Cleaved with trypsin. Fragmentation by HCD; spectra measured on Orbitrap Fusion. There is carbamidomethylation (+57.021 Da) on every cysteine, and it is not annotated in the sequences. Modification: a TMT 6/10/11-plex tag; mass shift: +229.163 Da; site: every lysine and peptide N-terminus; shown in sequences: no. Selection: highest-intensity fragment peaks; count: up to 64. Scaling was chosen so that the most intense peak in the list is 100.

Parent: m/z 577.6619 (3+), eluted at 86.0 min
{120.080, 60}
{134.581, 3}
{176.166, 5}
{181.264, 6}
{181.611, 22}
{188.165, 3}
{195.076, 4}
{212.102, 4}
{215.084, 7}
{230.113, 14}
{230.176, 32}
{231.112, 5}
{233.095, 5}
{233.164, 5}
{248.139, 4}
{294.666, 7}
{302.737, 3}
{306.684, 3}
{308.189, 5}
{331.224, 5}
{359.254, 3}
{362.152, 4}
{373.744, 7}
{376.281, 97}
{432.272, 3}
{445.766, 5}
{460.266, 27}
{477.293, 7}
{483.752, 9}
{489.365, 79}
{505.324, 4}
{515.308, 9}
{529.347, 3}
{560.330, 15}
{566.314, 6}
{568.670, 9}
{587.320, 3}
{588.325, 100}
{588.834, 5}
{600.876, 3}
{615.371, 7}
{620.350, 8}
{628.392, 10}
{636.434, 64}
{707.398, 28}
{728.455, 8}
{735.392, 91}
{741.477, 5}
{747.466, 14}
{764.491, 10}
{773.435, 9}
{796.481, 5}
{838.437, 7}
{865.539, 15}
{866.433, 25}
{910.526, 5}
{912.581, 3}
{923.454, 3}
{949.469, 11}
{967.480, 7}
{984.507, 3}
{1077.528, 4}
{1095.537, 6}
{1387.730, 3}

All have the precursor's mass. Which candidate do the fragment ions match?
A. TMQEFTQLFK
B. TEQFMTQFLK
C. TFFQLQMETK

The answer is B.

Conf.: high
Fragment matches:
- 376.281: y1
- 489.365: y2
- 636.434: y3
- 764.491: y4
- 865.539: y5
- 331.224: b1
- 460.266: b2
- 588.325: b3
- 735.392: b4
- 866.433: b5
- 967.480: b6
- 1095.537: b7
- 359.254: y1-NH3
- 747.466: y4-NH3
- 949.469: b6-H2O
- 1077.528: b7-H2O
- 432.272: a2
- 560.330: a3
- 707.398: a4
- 838.437: a5
- 212.102: internal TQ-H2O
- 215.084: internal MT-H2O
- 230.113: internal TQ
- 233.095: internal MT
- 120.080: immonium F